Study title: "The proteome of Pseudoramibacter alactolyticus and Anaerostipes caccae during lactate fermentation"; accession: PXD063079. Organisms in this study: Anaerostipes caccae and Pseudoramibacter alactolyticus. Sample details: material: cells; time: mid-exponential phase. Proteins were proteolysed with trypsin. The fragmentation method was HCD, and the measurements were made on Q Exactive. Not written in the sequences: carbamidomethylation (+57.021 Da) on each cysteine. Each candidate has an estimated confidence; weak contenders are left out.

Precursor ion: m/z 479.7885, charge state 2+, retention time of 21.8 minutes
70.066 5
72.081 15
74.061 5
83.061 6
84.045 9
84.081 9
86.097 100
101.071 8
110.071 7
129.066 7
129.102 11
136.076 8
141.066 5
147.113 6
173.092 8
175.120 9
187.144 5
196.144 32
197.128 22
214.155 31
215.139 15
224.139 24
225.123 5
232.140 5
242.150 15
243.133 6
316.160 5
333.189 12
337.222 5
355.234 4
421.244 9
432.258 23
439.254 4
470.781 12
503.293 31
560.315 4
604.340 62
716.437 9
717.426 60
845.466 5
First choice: QLITAVTGR
Match confidence: 99%
Other contenders: none in contention
Modifications: none
Molecular formula: C41H75N13O13
Calculated monoisotopic mass: 957.5607 Da
Matched intensity: 79%
Backbone bonds with an ion: 7 of 8
Protein's organism: Pseudoramibacter alactolyticus
Observed mass: 957.562 Da
Order not shown by the fragments: Q1-L2
Ion assignments:
70.066 5 unassigned
72.081 15 Imm-V
74.061 5 Imm-T
83.061 6 unassigned
84.045 9 Imm-Q-NH3
84.081 9 unassigned
86.097 100 Imm-L/I
101.071 8 a1
110.071 7 unassigned
129.066 7 unassigned
129.102 11 unassigned
136.076 8 unassigned
141.066 5 unassigned
147.113 6 unassigned
173.092 8 internal-TA
175.120 9 y1
187.144 5 internal-IT-CO
196.144 32 unassigned
197.128 22 internal-IT-H2O
214.155 31 a2
215.139 15 internal-IT
224.139 24 b2-H2O
225.123 5 b2-NH3
232.140 5 y2
242.150 15 b2
243.133 6 unassigned
316.160 5 y3-NH3
333.189 12 y3
337.222 5 b3-H2O
355.234 4 b3
421.244 9 unassigned
432.258 23 y4
439.254 4 b4-NH3
470.781 12 precursor-H2O^2+
503.293 31 y5
560.315 4 unassigned
604.340 62 y6
716.437 9 unassigned
717.426 60 y7
845.466 5 unassigned